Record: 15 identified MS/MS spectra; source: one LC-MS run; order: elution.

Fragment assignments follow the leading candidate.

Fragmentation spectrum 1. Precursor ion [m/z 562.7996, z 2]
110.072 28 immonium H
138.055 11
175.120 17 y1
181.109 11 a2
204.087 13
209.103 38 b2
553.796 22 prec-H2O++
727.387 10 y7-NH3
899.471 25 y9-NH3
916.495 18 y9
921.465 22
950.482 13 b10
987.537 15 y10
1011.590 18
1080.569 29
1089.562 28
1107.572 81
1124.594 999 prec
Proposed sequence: HATAPTRGSAR [fairly high, 90%]

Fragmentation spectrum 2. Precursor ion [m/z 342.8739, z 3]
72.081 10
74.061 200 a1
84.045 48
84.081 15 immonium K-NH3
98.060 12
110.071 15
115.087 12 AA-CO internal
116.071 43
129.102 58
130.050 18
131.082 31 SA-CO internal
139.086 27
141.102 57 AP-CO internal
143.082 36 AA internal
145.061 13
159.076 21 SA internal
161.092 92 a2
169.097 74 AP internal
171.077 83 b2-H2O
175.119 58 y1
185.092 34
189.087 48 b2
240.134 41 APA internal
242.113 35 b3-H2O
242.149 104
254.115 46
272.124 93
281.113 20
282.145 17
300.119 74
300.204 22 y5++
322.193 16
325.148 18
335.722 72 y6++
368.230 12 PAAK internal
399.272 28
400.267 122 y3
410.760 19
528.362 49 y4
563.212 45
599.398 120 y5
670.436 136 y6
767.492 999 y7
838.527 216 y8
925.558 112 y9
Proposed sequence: TSAPAAKPKR [high, 99%]

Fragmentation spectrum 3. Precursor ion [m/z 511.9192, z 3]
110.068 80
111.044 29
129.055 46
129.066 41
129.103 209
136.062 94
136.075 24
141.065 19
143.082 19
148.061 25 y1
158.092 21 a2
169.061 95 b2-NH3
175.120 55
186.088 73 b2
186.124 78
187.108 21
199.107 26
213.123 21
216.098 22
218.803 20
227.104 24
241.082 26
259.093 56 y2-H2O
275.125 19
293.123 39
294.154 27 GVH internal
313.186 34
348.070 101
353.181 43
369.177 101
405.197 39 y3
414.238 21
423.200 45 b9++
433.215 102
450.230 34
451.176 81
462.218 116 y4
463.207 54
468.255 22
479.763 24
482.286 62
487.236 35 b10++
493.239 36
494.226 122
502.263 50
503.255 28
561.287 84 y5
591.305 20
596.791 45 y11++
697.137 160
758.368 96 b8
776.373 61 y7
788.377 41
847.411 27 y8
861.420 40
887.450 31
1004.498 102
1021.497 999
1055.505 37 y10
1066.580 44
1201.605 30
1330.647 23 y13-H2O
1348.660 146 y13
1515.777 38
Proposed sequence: GQGVHHAASQVGKEE [high, 99%]

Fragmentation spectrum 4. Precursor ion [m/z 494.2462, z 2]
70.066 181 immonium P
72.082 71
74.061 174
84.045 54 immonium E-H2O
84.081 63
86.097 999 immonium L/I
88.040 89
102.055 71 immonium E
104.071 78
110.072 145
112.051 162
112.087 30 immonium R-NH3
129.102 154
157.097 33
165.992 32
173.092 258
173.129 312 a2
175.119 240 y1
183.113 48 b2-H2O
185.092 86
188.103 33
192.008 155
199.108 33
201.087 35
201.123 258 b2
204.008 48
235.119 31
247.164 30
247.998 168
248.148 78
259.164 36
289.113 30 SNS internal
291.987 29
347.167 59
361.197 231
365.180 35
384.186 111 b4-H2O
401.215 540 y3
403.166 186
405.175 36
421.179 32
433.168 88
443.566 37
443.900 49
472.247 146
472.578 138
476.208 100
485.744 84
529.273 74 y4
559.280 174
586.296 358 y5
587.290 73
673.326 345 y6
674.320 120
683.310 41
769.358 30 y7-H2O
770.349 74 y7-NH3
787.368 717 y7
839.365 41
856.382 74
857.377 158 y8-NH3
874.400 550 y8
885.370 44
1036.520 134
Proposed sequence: LSNSGQPER [high, 99%]

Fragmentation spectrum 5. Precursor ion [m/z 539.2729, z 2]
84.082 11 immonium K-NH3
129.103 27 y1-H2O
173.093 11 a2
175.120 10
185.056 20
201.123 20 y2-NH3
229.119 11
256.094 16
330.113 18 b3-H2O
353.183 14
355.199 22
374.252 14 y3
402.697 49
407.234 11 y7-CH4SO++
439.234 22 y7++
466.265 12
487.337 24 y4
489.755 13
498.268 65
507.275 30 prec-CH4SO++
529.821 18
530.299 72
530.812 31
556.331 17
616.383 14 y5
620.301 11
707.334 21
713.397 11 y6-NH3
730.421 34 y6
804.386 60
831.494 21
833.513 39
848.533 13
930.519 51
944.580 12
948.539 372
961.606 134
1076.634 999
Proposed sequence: EAM(+15.99)NEIRAK [fairly high, 90%]

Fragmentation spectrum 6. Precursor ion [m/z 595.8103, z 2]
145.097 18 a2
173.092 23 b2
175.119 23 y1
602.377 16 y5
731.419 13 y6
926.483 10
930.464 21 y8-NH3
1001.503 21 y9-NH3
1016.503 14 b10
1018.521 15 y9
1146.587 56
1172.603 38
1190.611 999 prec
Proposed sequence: TAASEEARSLR [fairly high, 90%]

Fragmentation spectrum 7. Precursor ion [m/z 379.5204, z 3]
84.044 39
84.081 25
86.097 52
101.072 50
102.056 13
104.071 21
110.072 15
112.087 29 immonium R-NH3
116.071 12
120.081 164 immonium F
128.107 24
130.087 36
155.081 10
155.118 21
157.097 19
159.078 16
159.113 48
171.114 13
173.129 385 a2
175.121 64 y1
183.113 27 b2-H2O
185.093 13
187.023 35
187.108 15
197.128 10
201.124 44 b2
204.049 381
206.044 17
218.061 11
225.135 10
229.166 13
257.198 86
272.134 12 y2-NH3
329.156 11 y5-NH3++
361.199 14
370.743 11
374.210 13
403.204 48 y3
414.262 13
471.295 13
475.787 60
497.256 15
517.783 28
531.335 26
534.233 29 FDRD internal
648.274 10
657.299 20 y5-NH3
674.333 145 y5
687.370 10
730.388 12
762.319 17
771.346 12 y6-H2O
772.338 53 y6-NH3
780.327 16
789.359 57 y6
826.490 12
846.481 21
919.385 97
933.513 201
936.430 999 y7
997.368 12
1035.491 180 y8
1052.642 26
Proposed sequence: TVFDRDNNR [high, 99%]

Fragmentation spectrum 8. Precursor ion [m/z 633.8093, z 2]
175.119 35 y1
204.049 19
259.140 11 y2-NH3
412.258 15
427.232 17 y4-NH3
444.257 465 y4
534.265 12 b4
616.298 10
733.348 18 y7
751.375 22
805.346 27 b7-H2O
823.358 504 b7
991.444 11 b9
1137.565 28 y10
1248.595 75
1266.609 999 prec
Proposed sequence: ETFRSSDPATR [high, 99%]

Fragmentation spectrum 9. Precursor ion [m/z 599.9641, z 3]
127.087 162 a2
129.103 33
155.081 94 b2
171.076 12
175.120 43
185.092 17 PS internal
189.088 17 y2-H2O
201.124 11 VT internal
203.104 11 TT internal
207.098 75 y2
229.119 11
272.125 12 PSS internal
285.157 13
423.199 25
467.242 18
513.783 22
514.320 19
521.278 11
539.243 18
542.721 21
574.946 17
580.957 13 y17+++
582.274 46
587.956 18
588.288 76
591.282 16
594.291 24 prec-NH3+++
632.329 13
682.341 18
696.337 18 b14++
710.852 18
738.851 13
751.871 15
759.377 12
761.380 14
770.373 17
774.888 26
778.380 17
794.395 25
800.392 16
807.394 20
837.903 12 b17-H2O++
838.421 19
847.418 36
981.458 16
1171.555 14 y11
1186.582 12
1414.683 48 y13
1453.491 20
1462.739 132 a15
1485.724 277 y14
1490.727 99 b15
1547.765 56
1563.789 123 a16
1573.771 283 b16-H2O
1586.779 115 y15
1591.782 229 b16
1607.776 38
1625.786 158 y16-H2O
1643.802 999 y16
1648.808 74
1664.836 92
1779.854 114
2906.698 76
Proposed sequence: GPGTASRPSSSRSYVTTS [fairly high, 90%]

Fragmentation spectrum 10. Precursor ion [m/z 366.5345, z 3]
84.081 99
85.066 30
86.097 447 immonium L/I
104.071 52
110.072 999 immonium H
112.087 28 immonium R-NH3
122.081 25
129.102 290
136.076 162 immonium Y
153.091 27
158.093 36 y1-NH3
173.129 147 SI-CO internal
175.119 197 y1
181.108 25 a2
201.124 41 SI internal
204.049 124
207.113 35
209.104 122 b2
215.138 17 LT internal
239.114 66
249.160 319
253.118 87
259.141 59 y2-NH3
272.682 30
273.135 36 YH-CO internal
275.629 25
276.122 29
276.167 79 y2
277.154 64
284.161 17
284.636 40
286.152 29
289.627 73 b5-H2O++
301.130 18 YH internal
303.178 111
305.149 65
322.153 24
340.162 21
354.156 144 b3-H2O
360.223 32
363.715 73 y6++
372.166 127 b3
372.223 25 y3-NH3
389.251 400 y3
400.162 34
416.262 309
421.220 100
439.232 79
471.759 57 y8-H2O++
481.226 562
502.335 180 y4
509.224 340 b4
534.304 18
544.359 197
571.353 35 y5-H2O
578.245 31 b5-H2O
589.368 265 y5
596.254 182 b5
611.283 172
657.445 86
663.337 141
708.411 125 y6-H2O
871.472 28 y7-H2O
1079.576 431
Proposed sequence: HAYHSILTR [high, 99%]

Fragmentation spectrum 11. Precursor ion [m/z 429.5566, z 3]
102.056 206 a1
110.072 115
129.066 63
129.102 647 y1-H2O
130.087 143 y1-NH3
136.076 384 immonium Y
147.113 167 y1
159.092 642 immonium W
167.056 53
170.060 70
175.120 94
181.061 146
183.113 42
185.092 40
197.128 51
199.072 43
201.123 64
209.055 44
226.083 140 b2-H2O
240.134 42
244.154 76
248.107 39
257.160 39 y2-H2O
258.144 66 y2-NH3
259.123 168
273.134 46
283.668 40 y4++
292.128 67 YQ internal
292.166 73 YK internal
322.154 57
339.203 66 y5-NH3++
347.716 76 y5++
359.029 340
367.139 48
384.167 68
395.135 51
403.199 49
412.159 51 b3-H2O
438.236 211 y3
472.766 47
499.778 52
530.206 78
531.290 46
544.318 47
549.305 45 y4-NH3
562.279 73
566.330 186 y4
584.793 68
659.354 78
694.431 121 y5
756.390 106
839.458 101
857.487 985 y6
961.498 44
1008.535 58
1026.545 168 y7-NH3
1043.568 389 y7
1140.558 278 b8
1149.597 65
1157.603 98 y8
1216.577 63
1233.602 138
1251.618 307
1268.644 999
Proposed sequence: ENWYKKYQK [high, 99%]

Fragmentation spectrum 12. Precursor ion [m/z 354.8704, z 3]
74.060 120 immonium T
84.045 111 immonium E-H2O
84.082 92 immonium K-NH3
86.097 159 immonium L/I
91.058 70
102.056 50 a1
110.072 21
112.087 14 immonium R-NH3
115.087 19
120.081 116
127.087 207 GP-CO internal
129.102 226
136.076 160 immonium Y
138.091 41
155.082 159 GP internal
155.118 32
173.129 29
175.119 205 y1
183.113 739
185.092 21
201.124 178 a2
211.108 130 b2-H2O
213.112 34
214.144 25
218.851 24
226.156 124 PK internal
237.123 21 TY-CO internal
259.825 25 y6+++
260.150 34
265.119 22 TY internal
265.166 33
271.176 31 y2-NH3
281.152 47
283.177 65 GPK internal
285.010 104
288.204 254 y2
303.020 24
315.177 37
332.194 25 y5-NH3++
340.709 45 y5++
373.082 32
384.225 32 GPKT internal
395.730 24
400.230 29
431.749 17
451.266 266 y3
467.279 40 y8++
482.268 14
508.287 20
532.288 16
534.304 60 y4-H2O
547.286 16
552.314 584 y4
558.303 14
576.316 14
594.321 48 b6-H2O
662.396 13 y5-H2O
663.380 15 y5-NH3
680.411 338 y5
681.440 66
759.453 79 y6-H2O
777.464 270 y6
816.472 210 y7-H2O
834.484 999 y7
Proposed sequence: EVGPKTYIR [high, 99%]

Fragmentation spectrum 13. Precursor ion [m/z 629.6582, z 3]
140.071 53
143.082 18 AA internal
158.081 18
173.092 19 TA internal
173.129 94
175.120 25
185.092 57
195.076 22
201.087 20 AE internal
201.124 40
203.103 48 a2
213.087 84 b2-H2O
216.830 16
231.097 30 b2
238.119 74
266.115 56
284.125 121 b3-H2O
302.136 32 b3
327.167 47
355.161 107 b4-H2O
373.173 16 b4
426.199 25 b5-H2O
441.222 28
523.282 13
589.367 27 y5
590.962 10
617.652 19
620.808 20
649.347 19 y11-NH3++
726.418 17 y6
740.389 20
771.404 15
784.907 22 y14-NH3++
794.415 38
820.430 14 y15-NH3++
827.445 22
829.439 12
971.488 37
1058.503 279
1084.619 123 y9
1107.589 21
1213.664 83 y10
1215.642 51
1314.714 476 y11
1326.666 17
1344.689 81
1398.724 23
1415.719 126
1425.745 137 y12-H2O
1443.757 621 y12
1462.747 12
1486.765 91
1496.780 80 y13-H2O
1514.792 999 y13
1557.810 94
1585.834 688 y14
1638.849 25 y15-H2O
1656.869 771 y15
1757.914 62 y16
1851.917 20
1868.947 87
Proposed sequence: ETAAAETETRTHTLTRV [high, 99%]

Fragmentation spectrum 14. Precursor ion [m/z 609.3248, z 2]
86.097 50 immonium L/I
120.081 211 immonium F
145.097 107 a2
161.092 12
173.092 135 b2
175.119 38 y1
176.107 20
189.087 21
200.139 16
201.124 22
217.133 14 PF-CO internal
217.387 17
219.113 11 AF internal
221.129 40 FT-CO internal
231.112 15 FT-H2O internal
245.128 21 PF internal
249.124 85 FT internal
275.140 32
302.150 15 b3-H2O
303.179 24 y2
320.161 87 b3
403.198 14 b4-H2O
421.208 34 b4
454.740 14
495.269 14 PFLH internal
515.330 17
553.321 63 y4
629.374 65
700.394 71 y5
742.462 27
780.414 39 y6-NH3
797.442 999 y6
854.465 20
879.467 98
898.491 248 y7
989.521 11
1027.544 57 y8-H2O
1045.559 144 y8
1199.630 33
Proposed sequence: TAFTPFLHQR [high, 99%]

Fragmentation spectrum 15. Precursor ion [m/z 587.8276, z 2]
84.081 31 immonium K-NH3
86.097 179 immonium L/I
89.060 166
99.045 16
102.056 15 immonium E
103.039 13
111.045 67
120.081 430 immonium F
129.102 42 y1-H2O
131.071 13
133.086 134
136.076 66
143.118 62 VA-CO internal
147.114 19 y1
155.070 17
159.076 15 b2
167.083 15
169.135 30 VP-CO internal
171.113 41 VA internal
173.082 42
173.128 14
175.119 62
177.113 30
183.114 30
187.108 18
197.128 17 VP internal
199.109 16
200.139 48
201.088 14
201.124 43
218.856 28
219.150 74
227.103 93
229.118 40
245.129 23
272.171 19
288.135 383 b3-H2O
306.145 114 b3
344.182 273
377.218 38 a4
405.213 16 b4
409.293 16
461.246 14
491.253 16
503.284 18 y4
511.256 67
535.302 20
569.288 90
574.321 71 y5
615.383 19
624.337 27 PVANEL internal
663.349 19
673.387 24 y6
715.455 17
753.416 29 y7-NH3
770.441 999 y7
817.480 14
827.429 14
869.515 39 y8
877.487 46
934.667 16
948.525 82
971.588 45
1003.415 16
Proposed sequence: GTFVPVANELK [high, 99%]

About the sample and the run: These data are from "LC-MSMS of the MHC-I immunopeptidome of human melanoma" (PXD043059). Derived from Homo sapiens. The peptides were analyzed without enzymatic digestion. MS used: orbitrap.